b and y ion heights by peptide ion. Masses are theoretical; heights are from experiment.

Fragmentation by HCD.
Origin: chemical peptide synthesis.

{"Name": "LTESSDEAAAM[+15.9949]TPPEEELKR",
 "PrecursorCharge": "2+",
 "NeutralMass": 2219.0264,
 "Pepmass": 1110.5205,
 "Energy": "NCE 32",
 "peakList": [[175.12, 18, "y1"], [215.14, 3, "b2"], [303.21, 3, "y2"], [416.30, 8, "y3"], [545.34, 7, "y4"], [633.27, 3, "b6"], [674.38, 7, "y5"], [762.32, 3, "b7"], [794.39, 2, "y14(2+)"], [833.35, 7, "b8"], [900.48, 10, "y7"], [904.39, 7, "b9"], [938.93, 6, "y17(2+)"], [975.43, 7, "b10"], [997.53, 100, "y8"], [1003.45, 3, "y18(2+)"], [1098.58, 27, "y9"], [1245.61, 14, "y10"], [1316.65, 20, "y11"], [1387.69, 14, "y12"], [1458.73, 8, "y13"]]}

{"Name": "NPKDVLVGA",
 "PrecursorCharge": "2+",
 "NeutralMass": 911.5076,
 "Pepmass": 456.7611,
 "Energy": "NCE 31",
 "peakList": [[147.08, 100, "y2"], [212.10, 3, "b2"], [246.14, 15, "y3"], [340.20, 6, "b3"], [455.22, 15, "b4"], [554.29, 47, "b5"], [667.38, 92, "b6"], [766.45, 17, "b7"]]}

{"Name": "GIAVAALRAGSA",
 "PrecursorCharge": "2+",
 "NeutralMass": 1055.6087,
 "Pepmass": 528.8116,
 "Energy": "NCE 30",
 "peakList": [[171.11, 36, "b2"], [177.09, 3, "y2"], [242.15, 63, "b3"], [305.15, 1, "y4"], [341.22, 9, "b4"], [408.24, 2, "y9(2+)"], [412.26, 5, "b5"], [443.76, 1, "y10(2+)"], [461.25, 11, "y5"], [483.29, 3, "b6"], [574.33, 21, "y6"], [645.37, 43, "y7"], [716.40, 100, "y8"], [752.48, 3, "b8"], [815.47, 25, "y9"], [880.54, 2, "b10"], [886.51, 27, "y10"]]}

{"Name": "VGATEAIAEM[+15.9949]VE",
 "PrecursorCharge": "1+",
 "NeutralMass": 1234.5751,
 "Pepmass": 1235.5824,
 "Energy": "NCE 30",
 "peakList": [[148.06, 5, "y1"], [228.13, 6, "b3"], [329.18, 9, "b4"], [394.16, 28, "y3"], [458.22, 17, "b5"], [523.21, 7, "y4"], [529.26, 100, "b6"], [594.24, 11, "y5"], [642.35, 52, "b7"], [707.33, 12, "y6"], [713.38, 31, "b8"], [842.43, 35, "b9"], [989.46, 24, "b10"]]}

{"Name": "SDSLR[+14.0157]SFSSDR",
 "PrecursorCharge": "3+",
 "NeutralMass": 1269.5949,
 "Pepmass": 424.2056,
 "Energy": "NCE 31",
 "peakList": [[175.12, 19, "y1"], [203.07, 14, "b2"], [290.10, 1, "b3"], [290.15, 1, "y2"], [377.18, 6, "y3"], [434.72, 7, "y7(2+)"], [464.21, 15, "y4"], [491.26, 12, "y8(2+)"], [534.78, 100, "y9(2+)"], [592.29, 37, "y10(2+)"], [611.28, 4, "y5"], [660.33, 1, "b6"], [698.31, 12, "y6"], [807.40, 1, "b7"], [894.43, 8, "b8"]]}

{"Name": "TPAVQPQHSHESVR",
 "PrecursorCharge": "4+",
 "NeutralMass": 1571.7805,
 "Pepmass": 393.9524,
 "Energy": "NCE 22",
 "peakList": [[175.12, 6, "y1"], [199.11, 11, "b2"], [270.14, 6, "b3"], [357.68, 8, "y6(2+)"], [359.51, 21, "y9(3+)"], [361.22, 8, "y3"], [361.85, 4, "b10(3+)"], [402.20, 6, "y10(3+)"], [426.21, 32, "y7(2+)"], [435.22, 11, "y11(3+)"], [458.90, 28, "y12(3+)"], [490.26, 8, "y4"], [491.25, 100, "y13(3+)"], [497.27, 6, "b5"], [538.77, 81, "y9(2+)"], [542.27, 4, "b10(2+)"], [602.79, 8, "y10(2+)"], [627.32, 4, "y5"], [652.33, 11, "y11(2+)"], [687.85, 9, "y12(2+)"], [714.35, 4, "y6"], [851.41, 4, "y7"]]}